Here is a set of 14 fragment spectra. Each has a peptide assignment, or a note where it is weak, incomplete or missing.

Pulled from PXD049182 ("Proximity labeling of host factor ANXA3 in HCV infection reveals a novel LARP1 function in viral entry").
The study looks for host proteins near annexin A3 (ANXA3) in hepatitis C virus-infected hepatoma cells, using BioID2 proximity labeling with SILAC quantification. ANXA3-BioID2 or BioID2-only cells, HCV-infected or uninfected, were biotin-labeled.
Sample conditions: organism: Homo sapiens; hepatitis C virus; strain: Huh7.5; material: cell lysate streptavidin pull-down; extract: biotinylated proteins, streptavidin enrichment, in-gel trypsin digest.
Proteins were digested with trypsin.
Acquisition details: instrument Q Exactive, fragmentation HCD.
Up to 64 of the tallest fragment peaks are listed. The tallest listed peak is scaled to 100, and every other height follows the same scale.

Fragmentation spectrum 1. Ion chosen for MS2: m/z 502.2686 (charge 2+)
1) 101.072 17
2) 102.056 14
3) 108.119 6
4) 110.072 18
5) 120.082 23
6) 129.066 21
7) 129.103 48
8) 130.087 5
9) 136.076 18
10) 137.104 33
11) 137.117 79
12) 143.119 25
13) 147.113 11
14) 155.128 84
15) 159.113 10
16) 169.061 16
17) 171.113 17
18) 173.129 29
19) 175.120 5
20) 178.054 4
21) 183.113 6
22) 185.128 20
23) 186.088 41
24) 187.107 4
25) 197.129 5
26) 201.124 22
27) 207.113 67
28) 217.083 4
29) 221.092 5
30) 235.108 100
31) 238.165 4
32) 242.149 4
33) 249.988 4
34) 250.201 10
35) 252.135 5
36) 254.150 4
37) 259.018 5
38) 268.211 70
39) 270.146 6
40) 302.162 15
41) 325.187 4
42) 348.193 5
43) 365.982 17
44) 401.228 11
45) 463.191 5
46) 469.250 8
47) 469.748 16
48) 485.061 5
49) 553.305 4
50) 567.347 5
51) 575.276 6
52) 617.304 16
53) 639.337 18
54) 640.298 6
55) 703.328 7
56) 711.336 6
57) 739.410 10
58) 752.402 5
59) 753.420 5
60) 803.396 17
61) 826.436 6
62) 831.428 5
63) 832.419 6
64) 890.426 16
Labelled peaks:
155.13  y1
137.12  y1-H2O
173.13  a2
201.12  b2
803.40  y7
890.43  y8
617.30  y5
302.16  y2
102.06  immonium E
401.23  y3
739.41  y7-CH4SO
826.44  y8-CH4SO
183.11  b2-H2O
270.15  b3-H2O
238.17  y2-CH4SO
553.31  y5-CH4SO
Top candidate: ISSVSEVM(ox)K(+8) (99%)

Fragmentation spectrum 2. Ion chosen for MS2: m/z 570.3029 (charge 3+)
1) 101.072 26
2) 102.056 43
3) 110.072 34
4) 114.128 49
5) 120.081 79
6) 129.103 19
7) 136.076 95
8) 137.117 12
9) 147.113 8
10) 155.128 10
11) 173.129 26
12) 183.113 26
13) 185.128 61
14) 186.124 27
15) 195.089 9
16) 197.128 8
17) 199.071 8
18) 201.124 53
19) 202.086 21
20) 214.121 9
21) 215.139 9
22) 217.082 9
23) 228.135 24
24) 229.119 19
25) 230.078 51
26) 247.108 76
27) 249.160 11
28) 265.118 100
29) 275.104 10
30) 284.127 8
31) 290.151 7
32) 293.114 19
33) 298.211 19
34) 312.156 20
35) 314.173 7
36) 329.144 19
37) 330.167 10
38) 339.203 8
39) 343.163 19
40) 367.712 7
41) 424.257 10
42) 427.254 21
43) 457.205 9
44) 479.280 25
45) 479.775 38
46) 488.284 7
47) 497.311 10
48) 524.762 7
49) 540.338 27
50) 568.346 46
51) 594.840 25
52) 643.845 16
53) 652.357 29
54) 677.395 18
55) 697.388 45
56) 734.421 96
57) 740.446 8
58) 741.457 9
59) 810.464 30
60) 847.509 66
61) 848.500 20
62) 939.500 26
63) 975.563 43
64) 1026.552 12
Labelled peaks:
265.12  a2
734.42  y6
136.08  immonium Y
847.51  y7
185.13  y1
201.12  int(LD-CO)
230.08  int(DN)
102.06  a1
975.56  y8
479.78  y8-NH3++
110.07  immonium H
652.36  y11++
540.34  y4
186.12  int(NV-CO)
101.07  immonium Q
479.28  y8-H2O++
594.84  y10++
228.14  int(VQ)
427.25  y3
329.14  int(DNV)
293.11  b2
229.12  int(LD)
343.16  int(LDN)
677.40  y5
643.85  y11-NH3++
424.26  y7++
275.10  b2-H2O
214.12  int(NV)
457.21  int(DNVQ)
195.09  int(GH)
339.20  y5++
488.28  y8++
314.17  y2
367.71  y6++
Top candidate: EYLDNVQLGHILER(+10) (99%)

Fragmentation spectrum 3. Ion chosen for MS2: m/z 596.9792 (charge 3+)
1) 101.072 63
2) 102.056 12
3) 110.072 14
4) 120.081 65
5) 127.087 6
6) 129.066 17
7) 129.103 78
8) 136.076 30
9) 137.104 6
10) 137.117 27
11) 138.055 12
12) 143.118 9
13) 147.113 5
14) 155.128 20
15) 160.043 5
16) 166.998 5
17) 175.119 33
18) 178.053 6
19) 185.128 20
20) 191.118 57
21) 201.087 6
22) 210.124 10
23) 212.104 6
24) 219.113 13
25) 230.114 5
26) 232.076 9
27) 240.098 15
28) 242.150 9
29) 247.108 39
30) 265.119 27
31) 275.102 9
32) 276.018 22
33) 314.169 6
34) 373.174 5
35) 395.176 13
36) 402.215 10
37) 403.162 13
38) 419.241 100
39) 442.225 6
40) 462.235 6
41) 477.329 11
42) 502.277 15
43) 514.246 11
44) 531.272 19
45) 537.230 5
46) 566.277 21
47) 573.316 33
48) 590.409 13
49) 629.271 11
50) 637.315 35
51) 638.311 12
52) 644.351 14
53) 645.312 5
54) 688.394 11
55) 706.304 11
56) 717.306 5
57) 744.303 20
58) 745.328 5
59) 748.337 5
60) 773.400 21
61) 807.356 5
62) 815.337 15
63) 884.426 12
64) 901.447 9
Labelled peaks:
101.07  immonium Q
744.30  y6
185.13  y1
815.34  y7
590.41  b5
102.06  immonium E
514.25  y4
477.33  b4
629.27  y5
314.17  y2
Top candidate: K(+8)IQVLQQQADDAEER(+10) (90%)

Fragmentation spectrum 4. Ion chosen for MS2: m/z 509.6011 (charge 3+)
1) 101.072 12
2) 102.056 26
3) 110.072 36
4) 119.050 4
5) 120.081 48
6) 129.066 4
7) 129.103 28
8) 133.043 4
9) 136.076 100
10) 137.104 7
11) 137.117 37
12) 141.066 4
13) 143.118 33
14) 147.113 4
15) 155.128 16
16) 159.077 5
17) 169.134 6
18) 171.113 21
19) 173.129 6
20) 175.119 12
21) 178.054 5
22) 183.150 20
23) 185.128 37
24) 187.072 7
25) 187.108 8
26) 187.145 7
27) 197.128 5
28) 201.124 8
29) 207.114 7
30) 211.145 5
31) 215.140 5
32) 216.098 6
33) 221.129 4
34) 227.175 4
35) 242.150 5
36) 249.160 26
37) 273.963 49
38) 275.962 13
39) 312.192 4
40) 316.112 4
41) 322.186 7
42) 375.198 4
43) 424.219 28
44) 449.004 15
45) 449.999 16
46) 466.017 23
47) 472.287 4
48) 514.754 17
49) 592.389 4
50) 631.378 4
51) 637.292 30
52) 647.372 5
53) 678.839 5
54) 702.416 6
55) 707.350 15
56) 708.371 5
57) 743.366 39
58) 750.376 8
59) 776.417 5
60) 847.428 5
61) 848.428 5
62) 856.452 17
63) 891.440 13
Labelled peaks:
136.08  immonium Y
185.13  y1
110.07  immonium H
143.12  a2
102.06  immonium E
171.11  b2
514.75  y8++
707.35  y12++
891.44  y7
776.42  y6
647.37  y5
678.84  y11++
Top candidate: IGITNHDEYSLVR(+10) (99%)

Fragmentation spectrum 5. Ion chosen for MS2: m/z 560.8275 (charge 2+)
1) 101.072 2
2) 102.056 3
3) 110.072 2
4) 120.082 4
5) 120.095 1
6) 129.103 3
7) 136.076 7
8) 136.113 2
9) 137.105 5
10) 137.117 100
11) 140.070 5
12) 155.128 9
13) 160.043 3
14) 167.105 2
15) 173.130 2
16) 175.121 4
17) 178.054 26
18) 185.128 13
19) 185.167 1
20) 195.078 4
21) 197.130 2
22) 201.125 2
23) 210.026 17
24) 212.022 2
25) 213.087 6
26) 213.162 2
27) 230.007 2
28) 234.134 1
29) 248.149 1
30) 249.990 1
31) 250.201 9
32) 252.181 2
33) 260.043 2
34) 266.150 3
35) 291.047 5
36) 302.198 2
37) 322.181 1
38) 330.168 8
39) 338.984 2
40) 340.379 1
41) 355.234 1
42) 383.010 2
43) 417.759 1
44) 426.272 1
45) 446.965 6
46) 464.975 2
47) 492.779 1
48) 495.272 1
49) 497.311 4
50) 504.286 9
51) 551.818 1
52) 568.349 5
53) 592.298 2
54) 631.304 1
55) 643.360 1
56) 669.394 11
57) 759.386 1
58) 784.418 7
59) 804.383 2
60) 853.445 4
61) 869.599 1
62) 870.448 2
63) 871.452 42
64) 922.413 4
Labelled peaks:
871.45  y9
185.13  y1
669.39  y7
504.29  y10++
250.20  b2
784.42  y8
568.35  y6
497.31  y5
853.45  y9-H2O
426.27  y4
551.82  prec-H2O++
355.23  y3
Top candidate: LK(+8)SDTAAAAVR(+10) (99%)

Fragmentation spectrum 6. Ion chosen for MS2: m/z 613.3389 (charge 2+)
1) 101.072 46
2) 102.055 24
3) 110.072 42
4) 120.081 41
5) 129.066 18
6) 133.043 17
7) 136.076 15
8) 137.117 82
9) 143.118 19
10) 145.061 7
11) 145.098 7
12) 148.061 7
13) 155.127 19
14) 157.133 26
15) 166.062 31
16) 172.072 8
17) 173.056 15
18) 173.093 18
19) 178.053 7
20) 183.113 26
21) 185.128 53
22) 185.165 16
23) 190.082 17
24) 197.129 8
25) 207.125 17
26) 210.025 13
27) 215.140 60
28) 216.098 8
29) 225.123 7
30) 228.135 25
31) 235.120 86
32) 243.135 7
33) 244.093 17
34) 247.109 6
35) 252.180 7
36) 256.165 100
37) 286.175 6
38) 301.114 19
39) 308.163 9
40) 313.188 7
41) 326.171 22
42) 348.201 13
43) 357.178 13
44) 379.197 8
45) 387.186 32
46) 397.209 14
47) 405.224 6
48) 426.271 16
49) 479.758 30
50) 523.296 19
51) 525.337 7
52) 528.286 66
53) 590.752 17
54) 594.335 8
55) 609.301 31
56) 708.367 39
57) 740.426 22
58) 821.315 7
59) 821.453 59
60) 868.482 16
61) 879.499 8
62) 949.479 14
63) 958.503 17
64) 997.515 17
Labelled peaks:
256.17  y2
528.29  y9++
821.45  y7
185.13  y1
110.07  immonium H
708.37  y6
609.30  y5
479.76  y8++
143.12  a2
958.50  y8
348.20  int(IPH)
405.22  b4
Top candidate: GIPHLVTHDAR(+10) (99%)

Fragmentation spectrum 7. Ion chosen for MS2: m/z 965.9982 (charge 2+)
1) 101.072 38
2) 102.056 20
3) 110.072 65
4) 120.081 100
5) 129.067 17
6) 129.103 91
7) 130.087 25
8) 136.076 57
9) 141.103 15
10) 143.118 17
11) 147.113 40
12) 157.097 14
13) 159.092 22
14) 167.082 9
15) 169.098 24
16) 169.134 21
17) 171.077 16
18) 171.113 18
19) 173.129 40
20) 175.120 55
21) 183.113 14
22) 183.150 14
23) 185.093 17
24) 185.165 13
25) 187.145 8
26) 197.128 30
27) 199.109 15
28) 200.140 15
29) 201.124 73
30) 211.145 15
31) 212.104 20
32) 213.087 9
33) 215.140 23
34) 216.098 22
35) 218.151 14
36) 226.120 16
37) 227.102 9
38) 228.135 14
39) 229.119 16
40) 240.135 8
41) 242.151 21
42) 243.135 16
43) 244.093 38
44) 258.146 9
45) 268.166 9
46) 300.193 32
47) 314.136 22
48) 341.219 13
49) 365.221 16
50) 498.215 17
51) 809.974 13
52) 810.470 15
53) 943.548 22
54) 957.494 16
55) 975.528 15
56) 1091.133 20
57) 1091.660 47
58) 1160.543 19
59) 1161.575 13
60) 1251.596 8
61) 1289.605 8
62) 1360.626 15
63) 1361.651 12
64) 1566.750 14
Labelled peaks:
120.08  immonium F
129.10  y1-H2O
201.12  b2
173.13  a2
147.11  y1
300.19  b3
130.09  y1-NH3
102.06  immonium E
365.22  y3
200.14  y2-H2O
1360.63  y12
183.11  b2-H2O
218.15  y2
258.15  int(VAS)
1289.61  y11
240.14  int(VAS-H2O)
Top candidate: SLVASLAEPDFVVTDFAK + a sodium ion in place of a proton (+21.982 Da) (site open) (40%); alternatively none of these (60%)

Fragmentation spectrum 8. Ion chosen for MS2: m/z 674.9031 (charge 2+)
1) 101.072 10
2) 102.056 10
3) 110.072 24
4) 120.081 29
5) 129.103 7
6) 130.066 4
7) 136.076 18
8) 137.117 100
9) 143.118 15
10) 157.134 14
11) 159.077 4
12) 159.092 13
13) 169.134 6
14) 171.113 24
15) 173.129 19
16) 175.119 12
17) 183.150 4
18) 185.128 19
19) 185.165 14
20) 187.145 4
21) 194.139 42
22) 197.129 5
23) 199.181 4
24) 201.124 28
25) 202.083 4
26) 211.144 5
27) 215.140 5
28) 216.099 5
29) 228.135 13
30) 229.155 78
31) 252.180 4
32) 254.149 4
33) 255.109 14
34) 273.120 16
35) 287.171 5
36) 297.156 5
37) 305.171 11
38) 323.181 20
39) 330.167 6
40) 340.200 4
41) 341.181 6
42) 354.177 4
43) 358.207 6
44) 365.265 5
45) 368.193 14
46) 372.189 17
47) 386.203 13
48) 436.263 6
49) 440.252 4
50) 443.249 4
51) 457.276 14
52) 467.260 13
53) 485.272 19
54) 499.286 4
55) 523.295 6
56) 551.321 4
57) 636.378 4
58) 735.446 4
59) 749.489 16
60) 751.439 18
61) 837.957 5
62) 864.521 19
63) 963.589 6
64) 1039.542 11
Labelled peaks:
229.16  y2
171.11  b2
323.18  int(EGK(+8))
485.27  b6
864.52  y8
751.44  y7
273.12  int(GGSA)
143.12  a2
457.28  a6
368.19  b5-H2O
386.20  b5
228.14  b3
467.26  b6-H2O
305.17  int(EGK(+8)-H2O)
102.06  immonium E
358.21  a5
963.59  y9
330.17  int(SLE)
436.26  int(LEGK(+8))
216.10  int(GSA)
211.14  y2-H2O
365.27  y3
297.16  b4-H2O
443.25  int(ISLE)
202.08  int(GGS)
551.32  y5
Top candidate: LGGSAVISLEGK(+8)PL (99%)

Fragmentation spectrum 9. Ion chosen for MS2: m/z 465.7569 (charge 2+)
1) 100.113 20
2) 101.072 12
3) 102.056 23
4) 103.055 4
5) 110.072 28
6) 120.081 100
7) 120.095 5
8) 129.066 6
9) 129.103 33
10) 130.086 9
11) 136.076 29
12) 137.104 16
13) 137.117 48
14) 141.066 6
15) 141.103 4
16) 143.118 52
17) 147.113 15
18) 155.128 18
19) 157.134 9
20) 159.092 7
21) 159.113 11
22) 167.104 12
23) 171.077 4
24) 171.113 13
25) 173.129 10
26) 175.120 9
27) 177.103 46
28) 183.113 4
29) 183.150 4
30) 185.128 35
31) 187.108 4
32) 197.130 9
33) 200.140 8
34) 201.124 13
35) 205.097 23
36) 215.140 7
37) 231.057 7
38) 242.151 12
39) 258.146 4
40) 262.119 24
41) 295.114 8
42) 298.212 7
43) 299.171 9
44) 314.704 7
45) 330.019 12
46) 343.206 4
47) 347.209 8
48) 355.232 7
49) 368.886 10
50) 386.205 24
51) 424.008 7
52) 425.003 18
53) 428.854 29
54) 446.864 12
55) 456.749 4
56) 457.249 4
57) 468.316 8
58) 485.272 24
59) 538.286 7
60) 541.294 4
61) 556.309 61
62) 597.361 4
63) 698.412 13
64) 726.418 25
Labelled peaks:
120.08  immonium F
556.31  y6
177.10  a2
185.13  y1
726.42  y8
485.27  y5
262.12  b3
386.21  y4
205.10  b2
242.15  y2
299.17  y3
457.25  prec-H2O++ isotope
456.75  prec-H2O++
258.15  int(AVS)
Top candidate: GFGIAVSGGR(+10) (99%)

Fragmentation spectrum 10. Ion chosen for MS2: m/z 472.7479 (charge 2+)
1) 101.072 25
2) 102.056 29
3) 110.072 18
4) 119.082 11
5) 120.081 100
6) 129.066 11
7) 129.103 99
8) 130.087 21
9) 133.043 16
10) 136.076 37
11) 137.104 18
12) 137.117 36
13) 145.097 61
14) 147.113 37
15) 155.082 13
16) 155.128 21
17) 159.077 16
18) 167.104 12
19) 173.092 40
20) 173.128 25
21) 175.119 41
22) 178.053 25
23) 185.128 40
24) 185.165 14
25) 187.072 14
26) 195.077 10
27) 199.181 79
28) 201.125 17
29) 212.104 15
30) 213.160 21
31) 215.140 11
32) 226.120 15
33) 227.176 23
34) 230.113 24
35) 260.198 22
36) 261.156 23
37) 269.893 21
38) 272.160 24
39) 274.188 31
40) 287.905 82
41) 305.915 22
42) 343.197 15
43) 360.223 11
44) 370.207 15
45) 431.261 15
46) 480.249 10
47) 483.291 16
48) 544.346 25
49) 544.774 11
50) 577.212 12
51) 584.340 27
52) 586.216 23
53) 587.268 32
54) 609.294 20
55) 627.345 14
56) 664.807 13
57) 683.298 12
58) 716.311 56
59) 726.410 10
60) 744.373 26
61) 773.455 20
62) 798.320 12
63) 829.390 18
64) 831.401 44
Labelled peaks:
831.40  y7
185.13  y1
584.34  y5
744.37  y6
173.13  a2
201.13  b2
483.29  y4
133.04  immonium C(cam)
370.21  y3
Top candidate: ISC(cam)TIANR(+10) (90%)

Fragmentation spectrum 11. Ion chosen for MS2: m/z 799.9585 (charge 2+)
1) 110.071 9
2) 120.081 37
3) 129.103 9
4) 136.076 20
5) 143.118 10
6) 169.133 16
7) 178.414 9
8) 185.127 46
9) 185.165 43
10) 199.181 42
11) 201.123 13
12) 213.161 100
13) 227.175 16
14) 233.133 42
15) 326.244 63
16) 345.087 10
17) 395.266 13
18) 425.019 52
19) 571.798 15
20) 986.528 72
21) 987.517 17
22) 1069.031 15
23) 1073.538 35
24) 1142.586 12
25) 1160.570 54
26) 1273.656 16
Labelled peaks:
213.16  b2
986.53  y8
326.24  b3
1160.57  y10
185.13  y1
185.17  a2
199.18  int(LL-CO)
1073.54  y9
136.08  immonium Y
1273.66  y11
227.18  int(LL)
571.80  y10-H2O++
201.12  int(LS)
1142.59  y10-H2O
Top candidate: VLLLSSPGLEELYR(+10) (90%)

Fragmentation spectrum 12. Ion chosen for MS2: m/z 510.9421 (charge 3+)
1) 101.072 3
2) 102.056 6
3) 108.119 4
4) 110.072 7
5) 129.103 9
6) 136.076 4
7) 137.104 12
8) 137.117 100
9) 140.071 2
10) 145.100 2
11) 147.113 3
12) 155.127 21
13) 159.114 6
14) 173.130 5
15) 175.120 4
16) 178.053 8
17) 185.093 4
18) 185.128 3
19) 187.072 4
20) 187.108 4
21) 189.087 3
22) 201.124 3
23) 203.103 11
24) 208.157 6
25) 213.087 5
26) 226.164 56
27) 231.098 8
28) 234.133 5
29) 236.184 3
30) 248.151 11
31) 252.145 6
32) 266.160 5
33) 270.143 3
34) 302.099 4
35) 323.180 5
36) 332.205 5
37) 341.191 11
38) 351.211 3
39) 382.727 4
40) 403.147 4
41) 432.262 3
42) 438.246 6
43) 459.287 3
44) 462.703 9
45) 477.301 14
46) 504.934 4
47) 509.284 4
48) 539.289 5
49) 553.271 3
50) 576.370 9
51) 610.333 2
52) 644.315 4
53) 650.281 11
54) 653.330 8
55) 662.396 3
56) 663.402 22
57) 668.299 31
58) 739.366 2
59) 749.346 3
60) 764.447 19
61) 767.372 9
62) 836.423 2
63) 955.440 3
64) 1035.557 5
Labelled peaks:
137.12  y1-H2O
226.16  y2
668.30  b6
663.40  y6
155.13  y1
764.45  y7
477.30  y4
248.15  b2-H2O
203.10  int(ET-CO)
341.19  y3
576.37  y5
767.37  b7
231.10  int(ET)
653.33  b12++
159.11  int(SV-CO)
102.06  immonium E
438.25  int(SVK(+8)D)
252.15  int(K(+8)D)
173.13  int(VT-CO)
332.21  y6++
323.18  y3-H2O
213.09  int(ET-H2O)
266.16  b2
382.73  y7++
403.15  int(TEGD)
504.93  prec-H2O+++
509.28  y10-H2O++
187.07  int(EG)
187.11  int(SV)
302.10  int(EGD)
236.18  int(VK(+8))
432.26  y8++
201.12  int(VT)
459.29  y4-H2O
189.09  int(TS)
955.44  b9
553.27  b5
351.21  int(VK(+8)D)
Top candidate: K(+8)ETEGDVTSVK(+8)DAK(+8) (99%)

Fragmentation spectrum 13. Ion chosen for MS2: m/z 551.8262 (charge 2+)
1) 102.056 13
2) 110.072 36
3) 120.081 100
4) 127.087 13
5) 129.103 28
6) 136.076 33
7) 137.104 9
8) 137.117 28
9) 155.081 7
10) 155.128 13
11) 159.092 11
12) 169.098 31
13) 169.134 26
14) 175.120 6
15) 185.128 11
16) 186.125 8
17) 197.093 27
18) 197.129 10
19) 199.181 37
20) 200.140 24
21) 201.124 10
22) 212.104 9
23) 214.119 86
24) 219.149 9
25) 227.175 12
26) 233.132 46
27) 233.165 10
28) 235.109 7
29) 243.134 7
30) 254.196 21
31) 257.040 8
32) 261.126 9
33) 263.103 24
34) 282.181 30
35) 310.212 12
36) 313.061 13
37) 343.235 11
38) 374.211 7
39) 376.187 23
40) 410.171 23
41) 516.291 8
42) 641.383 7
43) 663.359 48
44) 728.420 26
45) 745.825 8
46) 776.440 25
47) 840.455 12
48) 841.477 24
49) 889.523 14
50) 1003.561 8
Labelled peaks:
120.08  immonium F
214.12  b2
663.36  y5
137.12  y1-H2O
197.09  b2-NH3
776.44  y6
376.19  int(LFD)
410.17  int(FDF)
254.20  y2
889.52  y7
155.13  y1
516.29  y4
1003.56  y8
186.13  a2
Top candidate: VNILFDFVK(+8) (99%)

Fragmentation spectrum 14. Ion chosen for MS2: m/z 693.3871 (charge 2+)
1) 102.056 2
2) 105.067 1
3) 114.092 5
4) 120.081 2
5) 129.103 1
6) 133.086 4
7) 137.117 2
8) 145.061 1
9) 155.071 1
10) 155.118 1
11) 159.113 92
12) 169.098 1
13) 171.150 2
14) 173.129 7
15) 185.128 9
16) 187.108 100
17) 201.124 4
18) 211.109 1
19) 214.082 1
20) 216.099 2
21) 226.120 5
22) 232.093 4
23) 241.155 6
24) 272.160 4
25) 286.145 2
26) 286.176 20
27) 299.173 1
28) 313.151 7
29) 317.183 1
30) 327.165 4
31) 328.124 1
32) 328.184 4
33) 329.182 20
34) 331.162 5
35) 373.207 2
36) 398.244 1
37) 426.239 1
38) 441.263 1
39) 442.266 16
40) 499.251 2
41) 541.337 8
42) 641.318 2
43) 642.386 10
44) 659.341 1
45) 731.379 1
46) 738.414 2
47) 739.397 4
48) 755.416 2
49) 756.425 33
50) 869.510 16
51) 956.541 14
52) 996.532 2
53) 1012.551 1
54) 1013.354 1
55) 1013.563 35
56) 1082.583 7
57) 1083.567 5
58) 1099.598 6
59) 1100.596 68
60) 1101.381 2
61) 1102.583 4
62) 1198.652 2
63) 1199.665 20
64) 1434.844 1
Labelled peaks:
187.11  b2
159.11  a2
1100.60  y11
1013.56  y10
756.43  y7
286.18  b3
329.18  y3
1199.67  y12
442.27  y4
869.51  y8
956.54  y9
642.39  y6
185.13  y1
541.34  y5
173.13  int(SI-CO)
1082.58  y11-H2O
331.16  int(VSGS)
1083.57  y11-NH3
232.09  int(SGS)
739.40  y7-NH3
272.16  y2
201.12  int(SI)
499.25  b6-H2O
216.10  int(NT)
738.41  y7-H2O
996.53  y10-NH3
373.21  b4
214.08  int(SGS-H2O)
169.10  b2-H2O
145.06  int(SG)
Top candidate: SVVSGSINTVLGSR(+10) (99%)